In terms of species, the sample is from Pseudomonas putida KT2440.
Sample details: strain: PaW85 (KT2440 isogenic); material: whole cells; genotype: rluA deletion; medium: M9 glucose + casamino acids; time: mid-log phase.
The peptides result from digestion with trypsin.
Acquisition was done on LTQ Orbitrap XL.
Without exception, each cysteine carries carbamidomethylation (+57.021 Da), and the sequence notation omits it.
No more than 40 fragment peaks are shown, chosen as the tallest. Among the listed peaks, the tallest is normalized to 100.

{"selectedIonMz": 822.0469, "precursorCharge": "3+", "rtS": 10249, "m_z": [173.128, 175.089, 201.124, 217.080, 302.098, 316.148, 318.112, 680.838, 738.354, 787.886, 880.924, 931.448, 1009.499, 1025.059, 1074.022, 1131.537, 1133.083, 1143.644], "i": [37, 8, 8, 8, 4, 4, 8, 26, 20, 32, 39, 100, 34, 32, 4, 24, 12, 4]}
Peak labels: 173.128: internal VT-CO, 175.089: a2, 201.124: internal VT, 302.098: internal DEG, 318.112: b3, 680.838: y14 2+, 738.354: y15 2+, 787.886: y16 2+, 880.924: y17 2+, 931.448: y18 2+, 1009.499: y20 2+, 1074.022: y21 2+, 1131.537: y22 2+
First choice: AMDEGVTWVDSTVTGMGRGPGNAR (fairly confident, 90%)
PTMs: none | Calculated mass: 2463.1271 Da | Precursor mass error: -3.3 ppm | Bond coverage: 8 of 23 | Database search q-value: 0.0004 | From protein: Aldolase/synthase (PP_1791, Q88LY5) | Location: 212-235 | Taxon: Pseudomonas putida | Precursor neutral mass: 2463.119 Da | Order taken from the database: A1-M2, G5-V6, S11-R24